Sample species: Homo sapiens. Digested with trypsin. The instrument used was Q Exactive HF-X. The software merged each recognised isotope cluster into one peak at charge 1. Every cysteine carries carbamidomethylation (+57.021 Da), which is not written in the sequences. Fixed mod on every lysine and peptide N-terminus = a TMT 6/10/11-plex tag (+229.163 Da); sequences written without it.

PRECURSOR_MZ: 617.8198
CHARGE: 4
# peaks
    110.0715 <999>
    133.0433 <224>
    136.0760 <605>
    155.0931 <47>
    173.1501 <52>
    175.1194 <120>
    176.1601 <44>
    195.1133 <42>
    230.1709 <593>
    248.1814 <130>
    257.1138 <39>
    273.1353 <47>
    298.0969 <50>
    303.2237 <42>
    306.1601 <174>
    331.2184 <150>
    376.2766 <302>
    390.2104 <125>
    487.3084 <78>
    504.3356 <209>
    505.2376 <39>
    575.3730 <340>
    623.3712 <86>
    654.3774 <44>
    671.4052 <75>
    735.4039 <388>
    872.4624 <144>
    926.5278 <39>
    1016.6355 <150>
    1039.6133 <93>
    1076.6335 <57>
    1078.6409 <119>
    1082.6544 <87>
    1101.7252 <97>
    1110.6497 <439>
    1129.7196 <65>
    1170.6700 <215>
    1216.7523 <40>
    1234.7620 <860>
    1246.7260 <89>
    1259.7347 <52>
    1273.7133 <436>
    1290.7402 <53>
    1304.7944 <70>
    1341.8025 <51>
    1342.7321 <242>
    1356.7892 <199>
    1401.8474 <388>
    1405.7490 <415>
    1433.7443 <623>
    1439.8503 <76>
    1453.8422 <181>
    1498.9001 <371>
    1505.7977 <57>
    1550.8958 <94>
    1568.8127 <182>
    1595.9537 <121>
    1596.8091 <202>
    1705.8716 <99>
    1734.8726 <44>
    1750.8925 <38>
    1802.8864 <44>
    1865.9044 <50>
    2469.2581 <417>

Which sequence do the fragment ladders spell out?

From precursor m/z 617.8198 and charge 4+, the neutral mass comes to 2467.250 Da.

The y ladder begins at 19.018 (water plus a proton) and is read from the C-terminus:
y1 376.2766: +357.2588 = K(+229.16)
y2 504.3356: +128.0590 = Q
y3 575.3730: +71.0374 = A
y4 735.4039: +160.0309 = C(+57.02)
y5 872.4624: +137.0585 = H
Taking the last y ion from MH+ leaves 1595.79 = residues not identified by this step

b-ion ladder, read starting at the N-terminus, from a single proton (1.007):
b1 331.2184: +330.2111 = T with the terminal +229.16
b(n) 671.4052: +340.1868 = residues not identified by this step
b(n) 926.5278: +255.1226 = residues not identified by this step
b(n) 1039.6133: +113.0855 = L/I
b(n) 1110.6497: +71.0364 = A
b(n) 1273.7133: +163.0636 = Y
b(n) 1433.7443: +160.0310 = C(+57.02)
b(n) 1596.8091: +163.0648 = Y

Sequence with mass gaps: T(340.1868 Da)(255.1226 Da)LAYCYHCAQK. Leu and Ile weigh the same, so both are written L.

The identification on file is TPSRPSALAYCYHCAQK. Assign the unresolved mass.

340.1868 = PSR (calculated 340.186)
255.1226 = PSA (calculated 255.122)
The peptide's calculated mass is 2467.251 Da.

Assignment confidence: very high
Ions assigned:
110.0715  H immonium
133.0433  C(cam) immonium
136.0760  Y immonium
230.1709  tag ion
298.0969  internal-HC
303.2237  a1
331.2184  b1
376.2766  y1
487.3084  a3
504.3356  y2
575.3730  y3
654.3774  b4-NH3
671.4052  b4
735.4039  y4
872.4624  y5
926.5278  b7
1039.6133  b8
1082.6544  a9
1110.6497  b9
1273.7133  b10
1405.7490  a11
1433.7443  b11
1568.8127  a12
1596.8091  b12